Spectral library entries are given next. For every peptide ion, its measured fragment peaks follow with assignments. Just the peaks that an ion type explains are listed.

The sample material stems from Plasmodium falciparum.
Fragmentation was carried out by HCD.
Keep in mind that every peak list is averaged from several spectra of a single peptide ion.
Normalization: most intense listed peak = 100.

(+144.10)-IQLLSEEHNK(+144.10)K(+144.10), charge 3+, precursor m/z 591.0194
110.0711 11 H immonium
145.1087 39 intact tag
230.1978 7 a1
242.1494 7 internal-QL
258.1931 15 b1
291.2148 77 y1
339.2314 24 y3²⁺
386.2517 29 b2
407.7605 97 y4²⁺
463.2770 44 y5-H2O²⁺
471.3418 10 a3
472.2821 45 y5²⁺
499.3363 55 b3
527.7979 8 y6-H2O²⁺
536.8032 16 y6²⁺
547.8020 13 b8²⁺
563.4115 35 y2
571.3122 11 y7-H2O²⁺
580.3193 93 y7²⁺
585.0163 58 p-H2O³⁺
585.3456 84 p-NH3³⁺
604.8225 7 b9²⁺
612.4188 31 b4
627.8572 7 y8-H2O²⁺
628.3526 10 y8-NH3²⁺
636.8612 100 y8²⁺
660.4284 7 y3-NH3
677.4550 51 y3
681.4408 12 b5-H2O
684.8956 6 y9-NH3²⁺
693.4029 67 y9²⁺
748.4253 31 y10-H2O²⁺
748.9215 64 y10-NH3²⁺
757.4322 53 y10²⁺
810.4838 14 b6-H2O
828.4939 10 b6
957.5401 16 b7
Probability: 0.99

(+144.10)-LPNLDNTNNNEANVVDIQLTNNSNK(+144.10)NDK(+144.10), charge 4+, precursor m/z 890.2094
145.1084 32 intact tag
184.0727 12 internal-NS-H2O
186.0881 13 internal-AN
186.1245 17 internal-NV-CO
198.0882 11 internal-NT-H2O
200.1402 10 internal-NL-CO
201.0991 6 internal-NN-CO
201.1241 13 internal-LD-CO
202.0830 7 internal-NS
212.1038 12 internal-PN
214.1196 17 internal-NV
214.1561 4 internal-IQ-CO
215.1038 5 internal-VD
216.0987 18 internal-NT
226.0832 9 internal-NE-H2O
228.1354 13 internal-NL
229.0941 31 internal-NN
229.1191 8 internal-LD
230.0783 11 internal-DN
230.2005 10 a1
242.1509 11 internal-IQ
244.0938 14 internal-NE
258.1947 30 b1
285.1568 13 internal-ANV
291.2168 100 y1
297.1208 6 internal-NEA-H2O
315.1315 8 internal-NEA
325.1880 10 internal-PNL
328.1875 5 internal-VDI
343.1375 4 internal-NNN
357.1779 12 internal-DIQ
358.1379 7 internal-NNE
406.2431 5 y2
440.2164 12 internal-PNLD
469.2921 26 b3
554.3817 10 a4
582.3767 32 b4
611.3309 10 y8²⁺
661.8567 25 y9²⁺
697.4068 37 b5
718.3959 26 y10²⁺
773.9139 19 y11-NH3²⁺
811.4514 27 b6
838.9685 31 y12²⁺
896.4819 52 y13²⁺
946.0162 77 y14²⁺
1026.5396 13 b8
1322.6987 10 y9
Probability: 0.99

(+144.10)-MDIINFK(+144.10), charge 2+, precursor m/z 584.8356
145.1087 27 intact tag
291.2146 100 y1
391.1769 55 b2
438.2833 40 y2
504.2594 28 b3
535.2986 11 y3-NH3
552.3264 52 y3
576.3243 8 p-NH3²⁺
617.3452 14 b4
665.4109 36 y4
731.3891 9 b5
778.4940 17 y5
893.5245 16 y6
Probability: 0.99

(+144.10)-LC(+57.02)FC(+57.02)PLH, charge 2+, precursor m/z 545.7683
110.0713 100 H immonium
145.1084 30 intact tag
156.0767 59 y1
230.1988 6 a1
251.1501 8 y2-H2O
258.1930 17 b1
366.2133 13 y3
371.1746 13 internal-C(+57.02)PL
390.2303 7 a2
418.2237 38 b2
468.1370 16 internal-C(+57.02)FC(+57.02)
526.2422 7 y4
536.7622 6 p-H2O²⁺
537.2968 48 a3
565.2924 77 b3
673.3129 7 y5
697.3276 55 a4
725.3234 93 b4
833.3446 11 y6
907.4637 16 a6
935.4594 30 b6
Probability: 0.99

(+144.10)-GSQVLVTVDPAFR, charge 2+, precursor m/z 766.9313
145.1084 2 intact tag
158.0921 2 y1-NH3
169.0969 2 internal-PA
175.1188 3 y1
202.1288 1 b1
289.1619 2 b2
389.2265 5 a3
399.2104 5 b3-H2O
417.2210 31 b3
472.2663 2 y4-H2O
473.2492 6 y4-NH3
488.2950 11 a4
490.2766 100 y4
498.2788 1 b4-H2O
516.2892 28 b4
588.2783 1 y5-NH3
601.3803 2 a5
605.3055 3 y5
612.3450 1 b5-NH3
629.3731 35 b5
704.3730 1 y6
728.4420 8 b6
758.4201 1 p-NH3²⁺
805.4196 7 y7
811.4786 3 b7-H2O
829.4887 1 b7
904.4872 6 y8
1017.5722 5 y9
1043.5835 3 b9
Probability: 0.99